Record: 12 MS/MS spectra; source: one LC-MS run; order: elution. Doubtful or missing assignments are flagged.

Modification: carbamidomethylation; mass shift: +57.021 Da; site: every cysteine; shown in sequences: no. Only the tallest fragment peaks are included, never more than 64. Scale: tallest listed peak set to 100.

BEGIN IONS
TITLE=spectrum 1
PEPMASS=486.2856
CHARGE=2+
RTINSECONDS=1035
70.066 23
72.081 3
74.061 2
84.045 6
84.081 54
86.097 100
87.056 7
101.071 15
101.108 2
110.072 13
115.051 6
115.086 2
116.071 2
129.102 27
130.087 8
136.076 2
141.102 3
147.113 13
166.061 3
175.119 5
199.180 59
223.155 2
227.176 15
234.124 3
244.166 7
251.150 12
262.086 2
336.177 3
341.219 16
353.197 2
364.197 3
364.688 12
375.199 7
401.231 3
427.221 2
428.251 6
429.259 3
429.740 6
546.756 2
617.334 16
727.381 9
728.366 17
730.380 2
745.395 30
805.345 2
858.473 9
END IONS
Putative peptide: LLQK[+114.0429]NNK
Est. probability: 90%
Peak annotations: 84.045 = imm. Q-17; 84.081 = imm. K-17; 86.097 = imm. L/I; 87.056 = imm. N; 101.071 = imm. Q; 101.108 = imm. K; 129.102 = y1-18; 130.087 = y1-17; 147.113 = y1; 199.180 = a2; 227.176 = b2; 364.688 = y5-17^2; 375.199 = y3; 429.740 = y6^2; 617.334 = y4; 728.366 = y5-17; 745.395 = y5; 858.473 = y6

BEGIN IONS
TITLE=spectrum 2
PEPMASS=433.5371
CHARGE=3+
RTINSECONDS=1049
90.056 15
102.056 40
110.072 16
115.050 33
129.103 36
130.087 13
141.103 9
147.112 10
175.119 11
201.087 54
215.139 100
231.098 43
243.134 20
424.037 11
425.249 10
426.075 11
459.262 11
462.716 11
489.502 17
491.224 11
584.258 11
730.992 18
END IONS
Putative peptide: no confident match

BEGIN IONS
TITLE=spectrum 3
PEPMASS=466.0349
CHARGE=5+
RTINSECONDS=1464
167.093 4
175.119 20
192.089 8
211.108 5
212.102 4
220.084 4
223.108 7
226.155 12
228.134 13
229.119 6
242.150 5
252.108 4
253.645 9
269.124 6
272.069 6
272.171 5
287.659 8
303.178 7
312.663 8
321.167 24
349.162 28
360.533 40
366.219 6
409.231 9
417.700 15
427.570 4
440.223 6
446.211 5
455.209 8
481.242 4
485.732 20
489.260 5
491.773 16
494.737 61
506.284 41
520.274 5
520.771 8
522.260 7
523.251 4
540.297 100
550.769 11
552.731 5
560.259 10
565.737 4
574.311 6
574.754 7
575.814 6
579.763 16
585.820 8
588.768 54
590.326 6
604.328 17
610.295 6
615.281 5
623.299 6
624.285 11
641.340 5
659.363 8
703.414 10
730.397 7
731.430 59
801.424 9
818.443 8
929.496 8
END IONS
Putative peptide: not identified

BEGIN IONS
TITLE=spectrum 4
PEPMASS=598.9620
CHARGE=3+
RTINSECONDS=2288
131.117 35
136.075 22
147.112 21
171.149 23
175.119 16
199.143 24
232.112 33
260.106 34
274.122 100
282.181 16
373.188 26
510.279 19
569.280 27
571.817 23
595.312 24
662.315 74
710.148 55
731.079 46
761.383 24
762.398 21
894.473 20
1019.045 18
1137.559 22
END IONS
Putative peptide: none found

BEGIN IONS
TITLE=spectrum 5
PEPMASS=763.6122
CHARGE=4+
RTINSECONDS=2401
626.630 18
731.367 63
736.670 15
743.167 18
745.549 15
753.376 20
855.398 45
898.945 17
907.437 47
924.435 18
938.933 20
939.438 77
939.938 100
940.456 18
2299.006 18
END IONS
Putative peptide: unassigned

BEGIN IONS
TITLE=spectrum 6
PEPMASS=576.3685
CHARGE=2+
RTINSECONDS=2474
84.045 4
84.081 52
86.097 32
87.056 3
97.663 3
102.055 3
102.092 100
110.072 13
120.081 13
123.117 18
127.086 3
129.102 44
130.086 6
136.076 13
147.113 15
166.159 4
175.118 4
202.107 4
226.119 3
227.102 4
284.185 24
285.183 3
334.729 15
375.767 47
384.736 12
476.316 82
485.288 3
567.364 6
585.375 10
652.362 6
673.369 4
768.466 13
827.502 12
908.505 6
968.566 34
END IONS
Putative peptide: unassigned

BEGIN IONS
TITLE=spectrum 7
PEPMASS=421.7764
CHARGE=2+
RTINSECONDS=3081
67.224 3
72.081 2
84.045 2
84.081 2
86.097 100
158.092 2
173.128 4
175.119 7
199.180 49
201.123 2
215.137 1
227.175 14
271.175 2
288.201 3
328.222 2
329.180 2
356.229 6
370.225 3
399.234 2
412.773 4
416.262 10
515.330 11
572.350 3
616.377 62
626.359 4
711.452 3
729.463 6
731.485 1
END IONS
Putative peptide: LLTVQLR
Est. probability: 95%
Peak annotations: 72.081 = imm. V; 84.045 = imm. Q-17; 86.097 = imm. L/I; 158.092 = y1-17; 173.128 = internal TV-28; 175.119 = y1; 199.180 = a2; 201.123 = internal TV; 215.137 = internal LT; 227.175 = b2; 271.175 = y2-17; 288.201 = y2; 328.222 = b3; 329.180 = internal TVQ; 356.229 = y6-18^2; 399.234 = y3-17; 412.773 = p-18^2; 416.262 = y3; 515.330 = y4; 616.377 = y5; 711.452 = y6-18; 729.463 = y6

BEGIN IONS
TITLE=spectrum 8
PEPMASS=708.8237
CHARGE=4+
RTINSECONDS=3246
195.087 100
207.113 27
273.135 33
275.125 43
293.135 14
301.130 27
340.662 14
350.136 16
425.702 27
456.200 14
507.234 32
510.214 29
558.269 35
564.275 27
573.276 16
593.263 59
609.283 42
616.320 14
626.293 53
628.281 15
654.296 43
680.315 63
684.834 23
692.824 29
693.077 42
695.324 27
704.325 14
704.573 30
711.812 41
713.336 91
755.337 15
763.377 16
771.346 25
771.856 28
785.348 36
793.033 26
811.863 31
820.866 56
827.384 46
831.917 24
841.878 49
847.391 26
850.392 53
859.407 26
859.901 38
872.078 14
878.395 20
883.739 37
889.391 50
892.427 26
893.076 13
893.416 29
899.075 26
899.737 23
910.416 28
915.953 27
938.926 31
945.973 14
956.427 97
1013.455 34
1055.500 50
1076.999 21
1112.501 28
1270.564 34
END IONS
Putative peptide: no confident match

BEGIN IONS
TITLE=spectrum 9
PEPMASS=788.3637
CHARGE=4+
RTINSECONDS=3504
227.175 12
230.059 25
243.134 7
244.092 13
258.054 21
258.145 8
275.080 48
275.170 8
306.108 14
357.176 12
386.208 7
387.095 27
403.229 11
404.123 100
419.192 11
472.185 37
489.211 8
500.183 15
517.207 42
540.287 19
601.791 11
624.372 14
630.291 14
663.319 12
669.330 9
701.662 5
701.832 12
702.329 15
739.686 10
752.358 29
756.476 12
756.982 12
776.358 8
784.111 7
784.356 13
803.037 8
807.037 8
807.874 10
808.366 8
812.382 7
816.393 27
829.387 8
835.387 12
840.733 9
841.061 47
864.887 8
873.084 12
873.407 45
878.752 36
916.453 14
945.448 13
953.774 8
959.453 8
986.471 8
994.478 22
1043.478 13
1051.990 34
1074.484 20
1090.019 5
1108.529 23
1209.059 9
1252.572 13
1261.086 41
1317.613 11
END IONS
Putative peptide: no reliable match

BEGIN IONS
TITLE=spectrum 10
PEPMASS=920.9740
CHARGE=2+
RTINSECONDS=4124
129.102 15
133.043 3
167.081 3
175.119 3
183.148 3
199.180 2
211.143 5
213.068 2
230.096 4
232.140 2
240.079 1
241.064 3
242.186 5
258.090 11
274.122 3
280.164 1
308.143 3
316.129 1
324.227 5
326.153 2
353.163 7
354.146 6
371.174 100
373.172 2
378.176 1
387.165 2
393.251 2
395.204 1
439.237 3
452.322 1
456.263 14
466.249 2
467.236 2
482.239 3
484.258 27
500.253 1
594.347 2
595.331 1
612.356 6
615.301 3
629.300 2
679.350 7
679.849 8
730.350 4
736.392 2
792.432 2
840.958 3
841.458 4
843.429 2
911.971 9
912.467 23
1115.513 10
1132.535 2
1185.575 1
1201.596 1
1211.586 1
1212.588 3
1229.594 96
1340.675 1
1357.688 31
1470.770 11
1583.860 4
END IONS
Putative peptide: GELRRPK[+114.0429]DELDWGR
Est. probability: 50%
Close rivals: something else, probability 50%
Peak annotations: 175.119 = y1; 232.140 = y2; 439.237 = b4-17; 456.263 = b4; 594.347 = b5-18; 595.331 = b5-17; 612.356 = b5; 615.301 = y9^2; 629.300 = y5-17; 911.971 = p-18^2; 912.467 = p-17^2; 1115.513 = y8-17; 1132.535 = y8; 1211.586 = y9-18; 1229.594 = y9

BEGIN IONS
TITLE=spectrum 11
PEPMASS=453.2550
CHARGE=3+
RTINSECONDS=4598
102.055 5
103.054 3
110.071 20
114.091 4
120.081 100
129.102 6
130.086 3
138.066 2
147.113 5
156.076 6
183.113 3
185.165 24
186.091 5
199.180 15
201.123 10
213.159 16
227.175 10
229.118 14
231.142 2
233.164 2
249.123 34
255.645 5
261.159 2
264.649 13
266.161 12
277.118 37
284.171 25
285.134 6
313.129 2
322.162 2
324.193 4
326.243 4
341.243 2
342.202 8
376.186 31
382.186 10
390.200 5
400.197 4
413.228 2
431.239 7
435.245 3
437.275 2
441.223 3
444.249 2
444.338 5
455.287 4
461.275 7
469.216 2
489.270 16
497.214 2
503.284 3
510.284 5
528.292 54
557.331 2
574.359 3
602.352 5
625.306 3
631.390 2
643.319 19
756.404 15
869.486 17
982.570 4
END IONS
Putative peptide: no peptide assigned

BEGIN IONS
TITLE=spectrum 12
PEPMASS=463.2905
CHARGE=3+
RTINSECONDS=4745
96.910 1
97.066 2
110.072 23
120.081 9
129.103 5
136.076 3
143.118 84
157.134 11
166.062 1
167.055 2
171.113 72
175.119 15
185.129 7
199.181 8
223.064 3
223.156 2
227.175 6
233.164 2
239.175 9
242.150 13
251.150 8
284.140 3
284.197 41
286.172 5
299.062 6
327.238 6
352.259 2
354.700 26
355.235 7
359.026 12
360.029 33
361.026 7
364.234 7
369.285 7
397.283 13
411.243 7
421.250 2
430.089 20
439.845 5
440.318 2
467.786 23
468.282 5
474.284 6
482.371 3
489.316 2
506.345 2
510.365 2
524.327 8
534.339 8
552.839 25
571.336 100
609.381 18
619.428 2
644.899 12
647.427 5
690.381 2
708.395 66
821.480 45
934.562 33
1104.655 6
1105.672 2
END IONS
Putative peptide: unidentified

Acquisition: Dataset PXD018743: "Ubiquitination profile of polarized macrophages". The sample under study is from Mus musculus. Recorded for this sample: material: macrophages; treatment: interleukin-4; extract: K-ε-GG ubiquitin remnant peptide enrichment. The protease here was trypsin. Data were collected with HCD fragmentation on Q Exactive.